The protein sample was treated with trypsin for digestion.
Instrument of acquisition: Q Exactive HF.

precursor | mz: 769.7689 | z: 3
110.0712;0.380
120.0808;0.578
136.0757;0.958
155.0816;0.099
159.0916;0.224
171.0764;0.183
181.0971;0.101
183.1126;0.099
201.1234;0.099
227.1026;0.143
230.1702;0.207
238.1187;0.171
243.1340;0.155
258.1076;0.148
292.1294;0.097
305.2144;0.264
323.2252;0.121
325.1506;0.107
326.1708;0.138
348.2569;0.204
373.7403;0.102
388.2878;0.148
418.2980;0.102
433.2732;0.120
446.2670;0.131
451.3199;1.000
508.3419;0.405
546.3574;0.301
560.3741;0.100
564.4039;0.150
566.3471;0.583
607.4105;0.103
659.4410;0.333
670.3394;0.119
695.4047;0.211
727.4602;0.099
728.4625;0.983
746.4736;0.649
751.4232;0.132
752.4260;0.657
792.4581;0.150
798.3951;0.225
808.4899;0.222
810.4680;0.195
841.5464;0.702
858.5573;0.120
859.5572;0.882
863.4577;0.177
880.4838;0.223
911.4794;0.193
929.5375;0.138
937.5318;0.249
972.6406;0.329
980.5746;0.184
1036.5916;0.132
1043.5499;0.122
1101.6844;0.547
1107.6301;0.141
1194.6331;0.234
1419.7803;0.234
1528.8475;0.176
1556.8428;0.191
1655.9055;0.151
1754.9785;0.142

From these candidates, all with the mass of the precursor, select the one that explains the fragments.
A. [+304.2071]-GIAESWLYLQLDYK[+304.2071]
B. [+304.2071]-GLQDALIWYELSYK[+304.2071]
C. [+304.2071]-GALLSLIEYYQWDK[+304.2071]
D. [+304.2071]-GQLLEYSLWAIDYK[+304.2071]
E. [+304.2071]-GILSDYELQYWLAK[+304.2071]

The peptide is [+304.2071]-GALLSLIEYYQWDK[+304.2071] (C).

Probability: 99%
Assigned peaks: y1 at 451.3199; y2 at 566.3471; y3 at 752.4260; y4 at 880.4838; y5 at 1043.5499; b2 at 433.2732; b3 at 546.3574; b4 at 659.4410; b5 at 746.4736; b6 at 859.5572; b7 at 972.6406; b8 at 1101.6844; y4-NH3 at 863.4577; b5-H2O at 728.4625; b6-H2O at 841.5464; LS-H2O internal at 183.1126; LS internal at 201.1234; IE internal at 243.1340; YQ internal at 292.1294; Imm-Y at 136.0757; Imm-W at 159.0916; whole tag at 305.2144
Probable second peptide in the scan: [+304.2071]-VQYLEQEVEEFVGK[+304.2071] [z=3] - y2 at 508.3419; y3 at 607.4105; b3 at 695.4047; b4 at 808.4899; b5 at 937.5318; b7 at 1194.6331